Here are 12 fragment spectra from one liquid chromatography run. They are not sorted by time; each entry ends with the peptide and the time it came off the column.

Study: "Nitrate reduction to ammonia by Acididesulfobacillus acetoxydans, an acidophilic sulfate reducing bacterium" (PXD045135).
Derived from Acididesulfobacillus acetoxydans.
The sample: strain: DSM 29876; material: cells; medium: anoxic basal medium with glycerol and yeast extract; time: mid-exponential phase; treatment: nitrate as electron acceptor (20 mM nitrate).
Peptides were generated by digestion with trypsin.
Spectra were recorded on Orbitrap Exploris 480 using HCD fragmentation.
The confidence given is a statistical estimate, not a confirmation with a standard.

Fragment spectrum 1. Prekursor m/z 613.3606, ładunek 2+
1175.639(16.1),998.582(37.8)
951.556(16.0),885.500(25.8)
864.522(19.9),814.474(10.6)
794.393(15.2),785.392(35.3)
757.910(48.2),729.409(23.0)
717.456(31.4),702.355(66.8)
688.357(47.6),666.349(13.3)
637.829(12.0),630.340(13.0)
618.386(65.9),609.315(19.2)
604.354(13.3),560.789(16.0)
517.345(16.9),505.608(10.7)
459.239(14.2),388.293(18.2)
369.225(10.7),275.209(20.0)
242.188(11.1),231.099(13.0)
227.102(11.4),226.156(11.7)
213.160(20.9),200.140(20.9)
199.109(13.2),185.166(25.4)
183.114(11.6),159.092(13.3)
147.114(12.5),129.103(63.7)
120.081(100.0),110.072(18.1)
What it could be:
1. QVLGVVNFPPR (prob. 0.99)
Matched peaks: 369.23 y3, 630.34 y5, 729.41 y6, 885.50 y8, 998.58 y9, 200.14 a2, 604.35 precursor-H2O^2, 120.08 Imm-F
Probably co-isolated: TPKLDELEHGPWPSFVTEIKK, 4+, precursor 613.58. Ions: 147.11 y1, 199.11 b2, 275.21 y2, 388.29 y3, 618.39 y5, 717.46 y6, 864.52 y7, 951.56 y8
Recorded at 31.2 min

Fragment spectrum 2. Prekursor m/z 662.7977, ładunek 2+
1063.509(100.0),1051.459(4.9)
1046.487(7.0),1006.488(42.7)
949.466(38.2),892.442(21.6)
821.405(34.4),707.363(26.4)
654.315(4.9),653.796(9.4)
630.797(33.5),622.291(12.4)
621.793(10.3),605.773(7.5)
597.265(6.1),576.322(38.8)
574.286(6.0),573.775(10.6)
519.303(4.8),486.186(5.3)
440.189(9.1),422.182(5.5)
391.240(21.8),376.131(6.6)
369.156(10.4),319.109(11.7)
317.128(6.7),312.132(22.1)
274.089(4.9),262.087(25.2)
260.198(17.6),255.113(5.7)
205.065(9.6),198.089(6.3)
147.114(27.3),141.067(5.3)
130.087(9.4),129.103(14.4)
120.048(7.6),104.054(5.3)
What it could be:
1. GGM[Oxidation]GGGANMGQMLK (prob. 0.99)
Matched peaks: 147.11 y1, 260.20 y2, 391.24 y3, 519.30 y4, 576.32 y5, 707.36 y6, 821.41 y7, 892.44 y8, 949.47 y9, 1006.49 y10, 1063.51 y11, 605.77 y12^2, 262.09 b3, 319.11 b4, 376.13 b5, 129.10 y1-H2O, 130.09 y1-NH3, 1046.49 y11-NH3, 573.78 y12-CH4SO^2, 597.27 y12-NH3^2, 198.09 b3-CH4SO, 255.11 b4-CH4SO, 312.13 b5-CH4SO, 369.16 b6-CH4SO, 440.19 b7-CH4SO, 630.80 precursor-CH4SO^2, 653.80 precursor-H2O^2, 205.07 int(GM[Oxidation]), 317.13 int(ANM), 104.05 Imm-M
Recorded at 15.4 min

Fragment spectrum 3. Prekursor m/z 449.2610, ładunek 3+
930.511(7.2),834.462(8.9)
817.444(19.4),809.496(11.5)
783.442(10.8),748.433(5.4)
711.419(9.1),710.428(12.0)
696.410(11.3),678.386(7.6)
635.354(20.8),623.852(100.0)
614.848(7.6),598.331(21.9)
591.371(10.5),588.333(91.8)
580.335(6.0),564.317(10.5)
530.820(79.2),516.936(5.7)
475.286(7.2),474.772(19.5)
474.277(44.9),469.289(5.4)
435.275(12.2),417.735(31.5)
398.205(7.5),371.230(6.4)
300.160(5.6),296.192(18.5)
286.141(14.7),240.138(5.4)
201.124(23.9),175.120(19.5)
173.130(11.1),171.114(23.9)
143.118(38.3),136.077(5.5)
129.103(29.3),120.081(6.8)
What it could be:
1. VADLLGADFLRR (prob. 0.99)
Matched peaks: 175.12 y1, 591.37 y4, 296.19 y4^2, 834.46 y7, 417.74 y7^2, 474.28 y8^2, 530.82 y9^2, 588.33 y10^2, 623.85 y11^2, 171.11 b2, 286.14 b3, 817.44 y7-NH3, 614.85 y11-H2O^2, 143.12 a2, 120.08 Imm-F
Recorded at 29.7 min

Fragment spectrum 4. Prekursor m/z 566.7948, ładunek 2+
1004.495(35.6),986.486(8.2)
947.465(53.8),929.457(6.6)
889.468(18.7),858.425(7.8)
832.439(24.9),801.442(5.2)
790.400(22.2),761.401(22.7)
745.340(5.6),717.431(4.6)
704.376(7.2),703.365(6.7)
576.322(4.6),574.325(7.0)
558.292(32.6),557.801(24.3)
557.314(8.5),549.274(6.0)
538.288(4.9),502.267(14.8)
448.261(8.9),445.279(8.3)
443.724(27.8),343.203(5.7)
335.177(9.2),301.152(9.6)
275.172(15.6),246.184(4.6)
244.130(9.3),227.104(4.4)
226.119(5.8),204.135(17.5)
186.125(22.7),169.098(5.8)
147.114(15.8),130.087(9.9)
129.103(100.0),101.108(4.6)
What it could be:
1. KDVSEEGLAGK (prob. 0.90)
Matched peaks: 147.11 y1, 204.14 y2, 275.17 y3, 445.28 y5, 574.33 y6, 703.37 y7, 790.40 y8, 889.47 y9, 1004.50 y10, 244.13 b2, 343.20 b3, 745.34 b7, 858.43 b8, 929.46 b9, 986.49 b10, 129.10 y1-H2O, 130.09 y1-NH3, 186.13 y2-H2O, 226.12 b2-H2O, 227.10 b2-NH3, 101.11 a1
Recorded at 7.0 min

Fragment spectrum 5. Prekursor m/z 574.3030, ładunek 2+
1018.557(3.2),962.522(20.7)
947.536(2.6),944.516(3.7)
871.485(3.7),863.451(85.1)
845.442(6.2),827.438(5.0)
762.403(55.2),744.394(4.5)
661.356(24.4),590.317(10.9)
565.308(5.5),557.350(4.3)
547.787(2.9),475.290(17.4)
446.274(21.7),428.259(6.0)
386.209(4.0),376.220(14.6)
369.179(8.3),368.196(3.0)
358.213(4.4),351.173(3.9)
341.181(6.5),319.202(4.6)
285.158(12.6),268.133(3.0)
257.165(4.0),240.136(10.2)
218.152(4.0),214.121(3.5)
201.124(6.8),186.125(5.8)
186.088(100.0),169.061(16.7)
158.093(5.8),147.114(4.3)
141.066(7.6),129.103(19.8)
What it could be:
1. ANVTTADVGTAK (prob. 0.99)
Matched peaks: 147.11 y1, 218.15 y2, 319.20 y3, 376.22 y4, 475.29 y5, 590.32 y6, 661.36 y7, 762.40 y8, 863.45 y9, 962.52 y10, 186.09 b2, 285.16 b3, 386.21 b4, 129.10 y1-H2O, 201.12 y2-NH3, 358.21 y4-H2O, 744.39 y8-H2O, 845.44 y9-H2O, 944.52 y10-H2O, 169.06 b2-NH3, 268.13 b3-NH3, 368.20 b4-H2O, 369.18 b4-NH3, 158.09 a2, 257.17 a3, 565.31 precursor-H2O^2, 186.13 int(NV-CO), 214.12 int(NV)
Recorded at 8.2 min

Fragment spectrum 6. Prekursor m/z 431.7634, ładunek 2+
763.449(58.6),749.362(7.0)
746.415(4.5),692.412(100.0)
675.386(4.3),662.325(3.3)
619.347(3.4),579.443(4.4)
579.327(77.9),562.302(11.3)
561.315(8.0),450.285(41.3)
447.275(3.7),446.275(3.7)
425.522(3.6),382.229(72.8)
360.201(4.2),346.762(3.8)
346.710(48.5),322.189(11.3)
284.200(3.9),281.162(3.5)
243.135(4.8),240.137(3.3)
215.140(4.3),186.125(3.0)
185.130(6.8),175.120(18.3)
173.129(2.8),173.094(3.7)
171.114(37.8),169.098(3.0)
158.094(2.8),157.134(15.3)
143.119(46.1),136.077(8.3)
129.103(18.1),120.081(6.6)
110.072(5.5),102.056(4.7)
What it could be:
1. VALEKFR (prob. 0.99)
Matched peaks: 175.12 y1, 322.19 y2, 450.29 y3, 579.33 y4, 692.41 y5, 346.71 y5^2, 763.45 y6, 382.23 y6^2, 171.11 b2, 284.20 b3, 158.09 y1-NH3, 561.32 y4-H2O, 562.30 y4-NH3, 281.16 y4-H2O^2, 675.39 y5-NH3, 143.12 a2, 157.13 int(AL-CO), 185.13 int(AL), 215.14 int(LE-CO), 243.14 int(LE), 102.06 Imm-E, 120.08 Imm-F
Recorded at 11.8 min

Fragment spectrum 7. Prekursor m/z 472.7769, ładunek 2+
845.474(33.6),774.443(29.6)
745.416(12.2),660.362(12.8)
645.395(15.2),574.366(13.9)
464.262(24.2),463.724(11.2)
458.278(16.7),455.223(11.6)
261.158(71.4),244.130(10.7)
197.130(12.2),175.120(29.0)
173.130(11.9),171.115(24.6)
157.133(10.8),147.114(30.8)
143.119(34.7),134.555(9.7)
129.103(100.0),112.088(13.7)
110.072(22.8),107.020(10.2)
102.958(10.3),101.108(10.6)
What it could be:
1. VAEALKADK (prob. 0.99)
Matched peaks: 147.11 y1, 574.37 y5, 645.40 y6, 774.44 y7, 845.47 y8, 171.12 b2, 129.10 y1-H2O, 244.13 y2-H2O, 143.12 a2, 464.26 precursor-NH3^2, 101.11 Imm-K
Recorded at 5.7 min

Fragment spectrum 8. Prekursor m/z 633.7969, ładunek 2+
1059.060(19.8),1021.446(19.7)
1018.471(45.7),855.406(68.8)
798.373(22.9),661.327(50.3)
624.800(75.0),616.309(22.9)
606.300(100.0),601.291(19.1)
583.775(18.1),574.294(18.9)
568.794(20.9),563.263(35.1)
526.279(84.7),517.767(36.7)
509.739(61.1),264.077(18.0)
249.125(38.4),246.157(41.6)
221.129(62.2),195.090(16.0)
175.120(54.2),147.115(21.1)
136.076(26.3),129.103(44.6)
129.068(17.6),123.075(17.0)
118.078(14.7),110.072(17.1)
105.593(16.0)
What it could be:
1. TFYGHSQAEAR (prob. 0.99)
Matched peaks: 175.12 y1, 246.16 y2, 574.29 y5, 661.33 y6, 855.41 y8, 1018.47 y9, 509.74 y9^2, 249.13 b2, 1021.45 b9, 221.13 a2, 195.09 int(GH), 110.07 Imm-H, 136.08 Imm-Y
Recorded at 7.6 min

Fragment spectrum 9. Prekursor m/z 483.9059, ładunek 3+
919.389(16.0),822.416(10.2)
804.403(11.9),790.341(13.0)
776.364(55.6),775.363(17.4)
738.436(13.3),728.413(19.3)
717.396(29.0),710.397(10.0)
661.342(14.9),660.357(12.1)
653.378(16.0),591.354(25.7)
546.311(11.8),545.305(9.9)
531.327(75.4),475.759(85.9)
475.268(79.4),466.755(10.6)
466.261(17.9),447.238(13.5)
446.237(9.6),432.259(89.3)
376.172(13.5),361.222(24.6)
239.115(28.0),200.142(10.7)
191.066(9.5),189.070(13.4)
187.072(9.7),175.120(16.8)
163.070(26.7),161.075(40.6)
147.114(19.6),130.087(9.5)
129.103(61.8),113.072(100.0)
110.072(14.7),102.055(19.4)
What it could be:
1. AKEEQM[Oxidation]GEVASVR (prob. 0.99)
Matched peaks: 175.12 y1, 361.22 y3, 432.26 y4, 531.33 y5, 717.40 y7, 200.14 b2, 790.34 b7, 919.39 b8, 102.06 Imm-E
Recorded at 6.1 min

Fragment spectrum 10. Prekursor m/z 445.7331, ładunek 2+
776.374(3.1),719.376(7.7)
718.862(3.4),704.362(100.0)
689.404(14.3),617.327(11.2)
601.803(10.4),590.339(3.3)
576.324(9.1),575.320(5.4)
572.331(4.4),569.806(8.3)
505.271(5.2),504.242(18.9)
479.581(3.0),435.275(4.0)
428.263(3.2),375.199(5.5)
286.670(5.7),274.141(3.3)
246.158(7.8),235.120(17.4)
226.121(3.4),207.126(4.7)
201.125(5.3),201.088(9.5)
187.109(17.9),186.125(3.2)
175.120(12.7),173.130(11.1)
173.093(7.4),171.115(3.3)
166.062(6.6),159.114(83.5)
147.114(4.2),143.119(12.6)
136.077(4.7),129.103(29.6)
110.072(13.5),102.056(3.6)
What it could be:
1. SVSLEEAR (prob. 0.99)
Matched peaks: 175.12 y1, 246.16 y2, 375.20 y3, 504.24 y4, 617.33 y5, 704.36 y6, 187.11 b2, 274.14 b3, 159.11 a2, 173.09 int(EA-CO), 173.13 int(SL-CO), 201.09 int(EA), 201.13 int(SL), 102.06 Imm-E
Recorded at 10.4 min

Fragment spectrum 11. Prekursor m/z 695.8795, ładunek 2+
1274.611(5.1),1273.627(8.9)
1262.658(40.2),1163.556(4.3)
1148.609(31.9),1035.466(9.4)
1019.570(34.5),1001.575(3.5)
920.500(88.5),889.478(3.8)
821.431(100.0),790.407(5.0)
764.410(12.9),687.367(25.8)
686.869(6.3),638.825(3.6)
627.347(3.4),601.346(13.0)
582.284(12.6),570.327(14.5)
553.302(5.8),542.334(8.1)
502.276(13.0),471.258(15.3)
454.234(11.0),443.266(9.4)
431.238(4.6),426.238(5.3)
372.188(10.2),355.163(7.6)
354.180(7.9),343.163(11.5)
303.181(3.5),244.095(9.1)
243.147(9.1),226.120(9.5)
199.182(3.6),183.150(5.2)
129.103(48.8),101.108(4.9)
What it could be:
1. KNEVVGYVAQAGR (prob. 0.99)
Matched peaks: 303.18 y3, 431.24 y4, 502.28 y5, 601.35 y6, 764.41 y7, 821.43 y8, 920.50 y9, 1019.57 y10, 1148.61 y11, 1262.66 y12, 243.15 b2, 372.19 b3, 471.26 b4, 570.33 b5, 627.35 b6, 790.41 b7, 889.48 b8, 226.12 b2-NH3, 354.18 b3-H2O, 355.16 b3-NH3, 454.23 b4-NH3, 553.30 b5-NH3, 101.11 a1, 443.27 a4, 542.33 a5, 686.87 precursor-H2O^2, 687.37 precursor-NH3^2, 244.10 int(NE), 343.16 int(NEV)
Recorded at 14.2 min

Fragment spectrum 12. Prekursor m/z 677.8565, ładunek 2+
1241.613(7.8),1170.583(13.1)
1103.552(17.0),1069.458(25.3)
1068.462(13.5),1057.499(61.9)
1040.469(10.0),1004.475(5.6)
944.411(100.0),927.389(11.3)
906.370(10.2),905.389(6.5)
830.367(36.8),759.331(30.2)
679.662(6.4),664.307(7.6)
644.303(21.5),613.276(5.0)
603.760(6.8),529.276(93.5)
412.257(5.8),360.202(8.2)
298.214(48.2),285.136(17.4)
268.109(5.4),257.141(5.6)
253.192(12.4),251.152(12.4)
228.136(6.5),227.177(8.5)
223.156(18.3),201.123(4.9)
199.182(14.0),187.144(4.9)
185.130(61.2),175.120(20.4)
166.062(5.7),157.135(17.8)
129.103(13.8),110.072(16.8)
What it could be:
1. IAIINADDPAADR (prob. 0.99)
Matched peaks: 175.12 y1, 529.28 y5, 644.30 y6, 759.33 y7, 830.37 y8, 944.41 y9, 1057.50 y10, 1170.58 y11, 1241.61 y12, 185.13 b2, 298.21 b3, 927.39 y9-NH3, 1040.47 y10-NH3, 157.14 a2, 199.18 int(II-CO), 227.18 int(II), 228.14 int(IN), 412.26 int(AIIN)
Recorded at 20.3 min